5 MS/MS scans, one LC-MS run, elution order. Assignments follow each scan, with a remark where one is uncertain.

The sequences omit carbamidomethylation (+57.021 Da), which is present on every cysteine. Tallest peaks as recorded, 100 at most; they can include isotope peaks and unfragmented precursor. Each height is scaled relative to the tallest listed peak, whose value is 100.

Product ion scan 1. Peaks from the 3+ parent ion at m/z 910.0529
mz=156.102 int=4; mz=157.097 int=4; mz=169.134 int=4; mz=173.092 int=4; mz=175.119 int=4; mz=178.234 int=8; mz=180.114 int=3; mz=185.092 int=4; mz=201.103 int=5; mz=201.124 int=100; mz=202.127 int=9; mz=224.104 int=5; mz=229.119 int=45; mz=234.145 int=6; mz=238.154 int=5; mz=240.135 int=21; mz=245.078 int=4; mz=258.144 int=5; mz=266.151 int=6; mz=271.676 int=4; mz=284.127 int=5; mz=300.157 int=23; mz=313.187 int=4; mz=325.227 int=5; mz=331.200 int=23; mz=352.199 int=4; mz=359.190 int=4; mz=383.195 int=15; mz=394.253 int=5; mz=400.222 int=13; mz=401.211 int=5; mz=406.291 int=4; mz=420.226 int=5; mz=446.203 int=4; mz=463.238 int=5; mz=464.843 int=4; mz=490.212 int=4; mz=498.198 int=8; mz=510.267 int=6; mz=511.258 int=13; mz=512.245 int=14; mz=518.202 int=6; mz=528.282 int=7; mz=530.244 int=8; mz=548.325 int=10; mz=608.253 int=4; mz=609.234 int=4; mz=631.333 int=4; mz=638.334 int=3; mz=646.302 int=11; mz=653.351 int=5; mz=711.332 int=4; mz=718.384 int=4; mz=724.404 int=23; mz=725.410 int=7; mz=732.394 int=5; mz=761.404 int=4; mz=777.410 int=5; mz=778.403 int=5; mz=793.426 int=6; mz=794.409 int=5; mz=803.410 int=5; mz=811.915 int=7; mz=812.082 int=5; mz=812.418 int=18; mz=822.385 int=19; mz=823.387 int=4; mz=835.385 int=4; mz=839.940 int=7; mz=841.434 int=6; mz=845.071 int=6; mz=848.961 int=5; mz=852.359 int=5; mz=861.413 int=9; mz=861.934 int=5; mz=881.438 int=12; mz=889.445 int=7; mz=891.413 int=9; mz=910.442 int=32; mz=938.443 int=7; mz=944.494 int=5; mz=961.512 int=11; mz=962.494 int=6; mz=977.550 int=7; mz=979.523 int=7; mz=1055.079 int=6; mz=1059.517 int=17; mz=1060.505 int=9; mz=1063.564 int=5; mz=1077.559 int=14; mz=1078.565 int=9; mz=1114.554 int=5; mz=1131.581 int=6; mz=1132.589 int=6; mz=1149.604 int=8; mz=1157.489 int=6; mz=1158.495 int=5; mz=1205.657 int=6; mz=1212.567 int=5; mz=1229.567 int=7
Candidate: DIATEKPGS[Phospho]PVKST[Phospho]PAS[Phospho]PVQS[Phospho]PSK
Match probability: 0.45
Also possible: DIATEKPGS[Phospho]PVKS[Phospho]T[Phospho]PASPVQS[Phospho]PSK (0.25); DIATEKPGS[Phospho]PVKS[Phospho]TPAS[Phospho]PVQS[Phospho]PSK (0.20)
These differ only in where the modification sits.
Protein match: Beta-adducin (Add2, Q9QYB8)
Species: Mus musculus
Annotation under the best match:
a2+: 201.124
b2+: 229.119
y7-H3PO4+: 724.404
y3+: 331.200
b3+: 300.157
internal-EK-H2O: 240.135
y7+: 822.385
b8+: 812.418
b4-H2O+: 383.195
b11-H3PO4+: 1077.559
y4-H3PO4+: 400.222
b9-H3PO4+: 881.438
internal-PGS[Phospho]PVK: 646.302
b11-H3PO4+ iso1: 1078.565
a2+ iso1: 202.127
b5+: 530.244
y4+: 498.198
y5-H3PO4+: 528.282
y7-H3PO4+ iso1: 725.410
b12-H3PO4+: 1205.657
internal-PGS[Phospho]PV: 518.202
y2+: 234.145
internal-EK: 258.144
internal-PVK: 325.227
b8-H2O+: 794.409
y7+ iso1: 823.387
internal-AT: 173.092
internal-PS: 185.092
y5-H2O+: 608.253
y3-H2O+: 313.187
y8-H3PO4++: 446.203
y5-NH3+: 609.234
b9++: 490.212
y3-H2O++: 157.097

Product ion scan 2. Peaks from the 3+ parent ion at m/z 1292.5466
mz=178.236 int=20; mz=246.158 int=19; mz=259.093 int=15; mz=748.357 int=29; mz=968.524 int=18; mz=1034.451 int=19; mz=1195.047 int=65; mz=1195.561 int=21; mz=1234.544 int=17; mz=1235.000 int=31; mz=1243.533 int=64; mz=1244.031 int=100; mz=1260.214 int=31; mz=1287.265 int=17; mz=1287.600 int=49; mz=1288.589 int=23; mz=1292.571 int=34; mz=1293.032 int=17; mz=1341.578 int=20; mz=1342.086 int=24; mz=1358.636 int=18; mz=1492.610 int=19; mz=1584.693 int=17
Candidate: DAKPES[Phospho]PSEGN[Deamidated]GVNSSENQNQEHAGPVEEAAGAMEAR via the M+1 peak
Match probability: 0.40
Also possible: DAKPES[Phospho]PSEGNGVNSSENQNQEHAGPVEEAAGAMEAR via the M+2 peak (0.05)
The 1 Da shift has two readings: isotope or deamidation.
Annotation under the best match:
y13+: 1287.600
y15++: 748.357
y26++ iso1: 1342.086
y26++: 1341.578
y10+: 1034.451
y2+: 246.158
y14+: 1358.636

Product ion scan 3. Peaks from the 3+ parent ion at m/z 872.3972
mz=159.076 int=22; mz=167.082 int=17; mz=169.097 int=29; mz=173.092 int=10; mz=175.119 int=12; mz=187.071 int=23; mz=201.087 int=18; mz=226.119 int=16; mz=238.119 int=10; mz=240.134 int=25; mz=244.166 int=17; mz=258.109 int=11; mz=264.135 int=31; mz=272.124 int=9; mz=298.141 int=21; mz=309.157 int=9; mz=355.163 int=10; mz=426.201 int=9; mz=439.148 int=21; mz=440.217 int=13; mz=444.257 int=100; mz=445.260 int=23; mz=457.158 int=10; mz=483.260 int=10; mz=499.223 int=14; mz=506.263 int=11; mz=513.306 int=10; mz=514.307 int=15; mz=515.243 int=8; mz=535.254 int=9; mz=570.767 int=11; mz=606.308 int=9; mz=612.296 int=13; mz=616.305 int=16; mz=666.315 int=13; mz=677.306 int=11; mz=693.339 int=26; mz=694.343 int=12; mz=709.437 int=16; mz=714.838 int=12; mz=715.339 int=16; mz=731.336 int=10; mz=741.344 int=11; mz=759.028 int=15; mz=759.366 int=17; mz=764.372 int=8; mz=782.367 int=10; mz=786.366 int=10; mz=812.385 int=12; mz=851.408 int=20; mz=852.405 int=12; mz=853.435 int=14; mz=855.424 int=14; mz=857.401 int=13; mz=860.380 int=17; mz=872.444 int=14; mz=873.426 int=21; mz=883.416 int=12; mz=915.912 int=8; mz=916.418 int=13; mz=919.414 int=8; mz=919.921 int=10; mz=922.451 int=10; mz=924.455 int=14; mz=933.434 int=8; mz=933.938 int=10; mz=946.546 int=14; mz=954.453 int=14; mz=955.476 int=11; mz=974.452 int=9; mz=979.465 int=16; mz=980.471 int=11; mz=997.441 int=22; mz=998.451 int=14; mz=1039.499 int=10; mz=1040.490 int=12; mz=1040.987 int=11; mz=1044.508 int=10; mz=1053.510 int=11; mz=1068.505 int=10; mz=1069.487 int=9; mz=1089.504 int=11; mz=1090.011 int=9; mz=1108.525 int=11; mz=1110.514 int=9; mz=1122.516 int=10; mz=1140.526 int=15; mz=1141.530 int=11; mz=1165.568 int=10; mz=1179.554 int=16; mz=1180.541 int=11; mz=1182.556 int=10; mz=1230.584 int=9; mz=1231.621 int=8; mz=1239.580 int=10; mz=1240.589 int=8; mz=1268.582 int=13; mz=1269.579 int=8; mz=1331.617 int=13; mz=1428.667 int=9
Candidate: SPAFGGPGRPSEQPSPCQEGSQGGSR via the M+1 peak
Match probability: 0.60
Annotation:
b2-H2O+: 167.082
b12+: 1140.526
b10+: 924.455
b6-H2O+: 499.223
b13+: 1268.582
y1+: 175.119
b12+ iso1: 1141.530
b11++: 506.263
b12++: 570.767
b3-H2O+: 238.119
b18++ iso1: 919.921
b12-H2O+: 1122.516
y21-NH3++: 1069.487
b18++: 919.414
b13+ iso1: 1269.579

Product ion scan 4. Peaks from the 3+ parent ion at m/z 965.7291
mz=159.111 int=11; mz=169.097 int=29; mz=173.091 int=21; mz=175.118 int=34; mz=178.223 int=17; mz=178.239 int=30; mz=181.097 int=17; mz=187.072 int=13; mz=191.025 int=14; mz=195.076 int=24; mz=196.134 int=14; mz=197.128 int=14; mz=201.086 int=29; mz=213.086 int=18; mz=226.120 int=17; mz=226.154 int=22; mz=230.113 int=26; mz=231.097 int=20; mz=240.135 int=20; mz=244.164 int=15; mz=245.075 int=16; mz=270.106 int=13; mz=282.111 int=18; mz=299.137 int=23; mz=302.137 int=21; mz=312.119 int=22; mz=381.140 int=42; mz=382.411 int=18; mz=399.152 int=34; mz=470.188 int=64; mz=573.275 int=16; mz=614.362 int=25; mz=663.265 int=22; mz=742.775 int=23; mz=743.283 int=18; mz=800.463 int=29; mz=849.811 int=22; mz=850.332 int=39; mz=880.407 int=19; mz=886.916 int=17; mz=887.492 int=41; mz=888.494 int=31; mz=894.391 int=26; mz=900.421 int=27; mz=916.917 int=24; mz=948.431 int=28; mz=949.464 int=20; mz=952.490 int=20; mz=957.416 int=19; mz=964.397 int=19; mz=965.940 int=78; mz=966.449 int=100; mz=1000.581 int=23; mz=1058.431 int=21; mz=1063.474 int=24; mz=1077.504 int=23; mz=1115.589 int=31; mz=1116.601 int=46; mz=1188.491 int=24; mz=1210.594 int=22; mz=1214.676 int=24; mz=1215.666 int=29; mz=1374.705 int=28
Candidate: TEAMTRDS[Phospho]S[Phospho]DEHCVDISSVGTPLAR via the M+1 peak
Match probability: 0.35
Also possible: TEAMT[Phospho]RDS[Phospho]SDEHCVDISSVGTPLAR via the M+1 peak (0.25); TEAMT[Phospho]RDSS[Phospho]DEHCVDISSVGTPLAR via the M+1 peak (0.25)
These differ only in where the modification sits.
Protein match: Voltage-dependent R-type calcium channel subunit alpha-1E (Cacna1e, Q61290)
Species: Mus musculus
Annotation under the best match:
y11+ iso1: 1116.601
y9+: 887.492
y1+: 175.118
y9+ iso1: 888.494
y11+: 1115.589
y8+: 800.463
y13+: 1374.705
y6+: 614.362
y12+: 1214.676
y10+: 1000.581
b3+: 302.137
b2+: 231.097
b2-H2O+: 213.086

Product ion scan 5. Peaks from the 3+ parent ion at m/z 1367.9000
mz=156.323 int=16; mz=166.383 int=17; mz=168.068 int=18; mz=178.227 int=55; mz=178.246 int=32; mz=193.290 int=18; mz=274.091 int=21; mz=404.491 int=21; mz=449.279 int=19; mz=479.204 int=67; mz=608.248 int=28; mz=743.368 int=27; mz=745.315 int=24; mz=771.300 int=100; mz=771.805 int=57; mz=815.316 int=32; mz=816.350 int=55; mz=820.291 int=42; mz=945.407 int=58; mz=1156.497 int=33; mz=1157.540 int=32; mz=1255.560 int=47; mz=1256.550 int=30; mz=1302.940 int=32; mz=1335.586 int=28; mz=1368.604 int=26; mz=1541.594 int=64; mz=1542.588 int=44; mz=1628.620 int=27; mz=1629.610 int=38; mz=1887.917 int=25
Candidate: TETRS[Phospho]SVSDLVNSLTSEMLMLSPGS[Phospho]EEDEAHEGCSR via the M+1 peak
Match probability: 0.25
Also possible: TETRSS[Phospho]VSDLVNSLTSEMLMLSPGS[Phospho]EEDEAHEGCSR via the M+1 peak (0.20); TET[Phospho]RSSVSDLVNSLTSEMLMLSPGS[Phospho]EEDEAHEGCSR via the M+1 peak (0.15); TETRSSVS[Phospho]DLVNSLTSEMLMLSPGS[Phospho]EEDEAHEGCSR via the M+1 peak (0.15)
These differ only in where the modification sits.
Annotation under the best match:
y14-H3PO4++: 771.300
y4+: 479.204
y14-H3PO4+: 1541.594
y14-H3PO4++ iso1: 771.805
y7+: 816.350
b11+: 1255.560
y14-H3PO4+ iso1: 1542.588
y14++: 820.291
y15-H3PO4+ iso1: 1629.610
b10+: 1156.497
y5+: 608.248
y15-H3PO4+: 1628.620
b7-H3PO4+: 743.368
y6+: 745.315

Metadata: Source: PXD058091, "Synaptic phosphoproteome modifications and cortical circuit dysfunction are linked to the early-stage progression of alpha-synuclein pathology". Sample origin: Mus musculus. Conditions of this sample: strain: C57; material: sensorimotor cortex homogenate; treatment: monomeric alpha-synuclein (control); time: 3 months post-injection; extract: phosphopeptide enrichment (PolyMAC). The digesting enzyme was trypsin. The measurements used Orbitrap Fusion Lumos as the mass spectrometer and HCD for fragmentation.